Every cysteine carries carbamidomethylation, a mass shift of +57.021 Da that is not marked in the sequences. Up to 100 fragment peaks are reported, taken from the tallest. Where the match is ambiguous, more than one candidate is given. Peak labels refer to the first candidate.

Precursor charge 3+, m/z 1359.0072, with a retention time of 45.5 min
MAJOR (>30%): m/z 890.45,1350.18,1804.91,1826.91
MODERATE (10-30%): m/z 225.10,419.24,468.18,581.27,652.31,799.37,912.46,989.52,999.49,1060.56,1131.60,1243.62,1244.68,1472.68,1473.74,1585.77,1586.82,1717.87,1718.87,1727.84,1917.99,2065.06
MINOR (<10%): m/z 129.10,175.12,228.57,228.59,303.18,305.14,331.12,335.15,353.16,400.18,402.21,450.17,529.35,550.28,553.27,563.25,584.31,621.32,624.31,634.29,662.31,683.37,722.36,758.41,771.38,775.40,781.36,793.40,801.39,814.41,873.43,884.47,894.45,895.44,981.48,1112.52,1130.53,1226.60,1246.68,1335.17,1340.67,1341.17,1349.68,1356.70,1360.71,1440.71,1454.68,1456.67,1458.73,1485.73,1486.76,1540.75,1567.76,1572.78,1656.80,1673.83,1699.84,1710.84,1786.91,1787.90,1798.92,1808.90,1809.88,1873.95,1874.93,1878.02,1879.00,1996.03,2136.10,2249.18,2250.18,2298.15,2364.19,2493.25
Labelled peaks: 175.12 is y1, 303.18 is y2, 400.18 is b4, 529.35 is y4, 584.31 is b6, 683.37 is b7, 758.41 is y6, 814.41 is b8, 1226.60 is y10-NH3, 1243.62 is y10, 1356.70 is y11, 1485.73 is y12, 1572.78 is y13, 1656.80 is y14-NH3, 1673.83 is y14, 1786.91 is y15, 1787.90 is y15 isotope, 1873.95 is y16
Peptide candidates:
#1 AEQAIAVMDDSVVAETAGSLSGVSITSELNEELNDLIQR [probable, 90%]
Modified residues: none; Elemental formula: C170H284N46O67S; Calculated mass: 4073.9951 Da; Share of listed intensity explained: 7%; Taxon: Homo sapiens; Precursor neutral mass: 4074.000 Da; Residues whose order the peaks leave open: A1-A4, I5-A6, D9-V23, N30-L33, N34-D35

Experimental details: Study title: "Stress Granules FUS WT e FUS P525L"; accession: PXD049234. Organism(s): Homo sapiens. The study characterises the protein content of stress granules in a neural human cell model carrying wild-type FUS or the ALS-linked FUS P525L mutant. Stress granules induced by arsenite were immunoprecipitated through GFP-tagged G3BP1, with beads-only controls, in triplicate. Sample details: material: stress granule immunoprecipitate; genotype: FUS P525L; treatment: anti-GFP pull-down (GFP-G3BP1); stress: sodium arsenite 0.5 mM. For digestion, trypsin was used. Run on Orbitrap Exploris 480, fragmented with HCD.